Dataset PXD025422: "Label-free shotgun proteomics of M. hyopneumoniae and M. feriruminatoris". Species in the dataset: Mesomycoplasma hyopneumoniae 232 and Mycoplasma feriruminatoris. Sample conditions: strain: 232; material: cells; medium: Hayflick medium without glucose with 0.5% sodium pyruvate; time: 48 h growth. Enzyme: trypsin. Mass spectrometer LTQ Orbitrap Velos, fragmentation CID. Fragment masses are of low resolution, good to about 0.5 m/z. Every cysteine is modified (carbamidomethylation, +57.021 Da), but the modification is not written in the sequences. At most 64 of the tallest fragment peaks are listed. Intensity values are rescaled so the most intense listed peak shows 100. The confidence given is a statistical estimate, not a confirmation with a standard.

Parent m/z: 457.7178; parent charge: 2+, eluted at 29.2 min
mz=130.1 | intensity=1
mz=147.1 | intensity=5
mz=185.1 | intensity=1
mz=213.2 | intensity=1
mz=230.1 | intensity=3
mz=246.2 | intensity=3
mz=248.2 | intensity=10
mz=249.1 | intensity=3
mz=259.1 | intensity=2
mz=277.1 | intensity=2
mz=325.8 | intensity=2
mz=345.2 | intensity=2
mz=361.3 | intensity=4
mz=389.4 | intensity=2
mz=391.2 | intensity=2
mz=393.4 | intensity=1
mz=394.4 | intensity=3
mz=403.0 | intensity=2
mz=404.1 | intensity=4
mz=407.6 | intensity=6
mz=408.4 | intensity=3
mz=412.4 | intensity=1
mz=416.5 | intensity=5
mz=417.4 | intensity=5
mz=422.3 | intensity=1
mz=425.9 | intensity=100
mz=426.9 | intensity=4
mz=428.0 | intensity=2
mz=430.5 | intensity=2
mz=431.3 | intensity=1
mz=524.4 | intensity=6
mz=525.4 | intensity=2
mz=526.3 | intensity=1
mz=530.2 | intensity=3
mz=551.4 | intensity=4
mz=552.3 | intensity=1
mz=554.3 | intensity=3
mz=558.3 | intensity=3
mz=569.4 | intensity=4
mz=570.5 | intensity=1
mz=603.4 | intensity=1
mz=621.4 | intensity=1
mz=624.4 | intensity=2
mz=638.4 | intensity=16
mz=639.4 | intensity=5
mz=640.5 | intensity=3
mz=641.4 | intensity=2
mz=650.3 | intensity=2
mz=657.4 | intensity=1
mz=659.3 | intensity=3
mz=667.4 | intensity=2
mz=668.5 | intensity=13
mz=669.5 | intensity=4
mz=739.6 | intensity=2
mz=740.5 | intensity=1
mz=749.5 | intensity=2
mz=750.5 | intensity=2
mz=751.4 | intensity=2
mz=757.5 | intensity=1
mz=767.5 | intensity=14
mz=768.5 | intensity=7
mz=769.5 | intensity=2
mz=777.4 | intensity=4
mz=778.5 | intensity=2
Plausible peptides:
#1 M(ox)ENYITK: very strong
Modified residues: oxidation on M1
Formula: C39H63N9O14S
Calculated monoisotopic mass: 913.4215 Da
Mass error: -0.5 ppm
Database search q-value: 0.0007
Protein's organism: Mesomycoplasma hyopneumoniae
Observed mass: 913.421 Da
Identified fragments:
* 147.1 = y1
* 230.1 = y2-H2O
* 248.2 = y2
* 259.1 = b2-H2O
* 277.1 = b2
* 361.3 = y3
* 391.2 = b3
* 524.4 = y4
* 525.4 = y4 iso1
* 554.3 = b4
* 638.4 = y5
* 667.4 = b5
* 749.5 = y6-H2O
* 767.5 = y6